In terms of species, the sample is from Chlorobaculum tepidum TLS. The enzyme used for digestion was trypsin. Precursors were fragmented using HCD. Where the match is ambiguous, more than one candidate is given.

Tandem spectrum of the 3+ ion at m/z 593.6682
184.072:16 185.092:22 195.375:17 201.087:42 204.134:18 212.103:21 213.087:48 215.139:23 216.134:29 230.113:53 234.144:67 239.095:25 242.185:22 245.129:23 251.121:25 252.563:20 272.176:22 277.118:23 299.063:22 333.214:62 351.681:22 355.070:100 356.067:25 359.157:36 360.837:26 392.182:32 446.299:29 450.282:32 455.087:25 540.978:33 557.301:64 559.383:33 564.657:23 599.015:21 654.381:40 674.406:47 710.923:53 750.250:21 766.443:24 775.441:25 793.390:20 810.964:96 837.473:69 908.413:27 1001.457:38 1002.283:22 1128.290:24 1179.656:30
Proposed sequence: SAAEIKDKVYDIIVSK
Certainty: 99%
Modified residues: none; Calculated mass: 1777.9826 Da; Precursor mass error: +0.1 ppm; Intensity explained: 54%; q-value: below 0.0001; Protein's organism: Chlorobaculum tepidum; Measured neutral mass: 1777.983 Da; Order not fixed by the main ion series: D7-V9, S15-K16
Annotation:
201.087 → int(AE)
212.103 → b_3-H2O
215.139 → y_4-NH3^2+
216.134 → y_2-H2O
230.113 → b_3
234.144 → y_2
242.185 → int(IK)
333.214 → y_3
359.157 → b_4
392.182 → int(YDI)
446.299 → y_4
540.978 → y_14^3+
559.383 → y_5
564.657 → y_15^3+
654.381 → y_11^2+
674.406 → y_6
710.923 → y_12^2+
766.443 → y_13-H2O^2+
775.441 → y_13^2+
810.964 → y_14^2+
837.473 → y_7
1179.656 → y_10